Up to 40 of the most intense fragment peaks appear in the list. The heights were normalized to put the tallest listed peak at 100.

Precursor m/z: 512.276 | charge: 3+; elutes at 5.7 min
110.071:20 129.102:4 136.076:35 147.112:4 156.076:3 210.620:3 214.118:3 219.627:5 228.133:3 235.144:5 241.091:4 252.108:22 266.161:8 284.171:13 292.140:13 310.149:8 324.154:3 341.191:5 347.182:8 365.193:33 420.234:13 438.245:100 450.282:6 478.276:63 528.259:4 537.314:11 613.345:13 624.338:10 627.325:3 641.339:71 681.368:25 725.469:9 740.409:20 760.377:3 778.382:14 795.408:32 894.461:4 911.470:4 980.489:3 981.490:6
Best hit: HNIIYVNGSVPGHK (99%)
PTMs: none | Formula: C69H107N21O19 | Calculated monoisotopic mass: 1533.8052 Da | Intensity explained: 89% | Bond coverage: 12 of 13 | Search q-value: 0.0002
Peak annotations:
  110.071 Imm-H
  129.102 y1-H2O
  136.076 Imm-Y
  147.112 y1
  214.118 internal-VN
  219.627 y4(2+)
  228.133 internal-NI
  252.108 b2
  266.161 y2-H2O
  284.171 y2
  292.140 internal-PGH
  341.191 y3
  347.182 b3-H2O
  365.193 b3
  420.234 y4-H2O
  438.245 y4
  450.282 a4
  478.276 b4
  537.314 y5
  613.345 a5
  641.339 b5
  681.368 y7
  740.409 b6
  778.382 y8-NH3
  795.408 y8
  911.470 b8
  980.489 b9-H2O

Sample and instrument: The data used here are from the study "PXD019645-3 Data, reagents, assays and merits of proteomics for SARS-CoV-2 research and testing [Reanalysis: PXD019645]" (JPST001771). Sample conditions: material: cells. Protease for the digest: trypsin. Run on Orbitrap Fusion Lumos.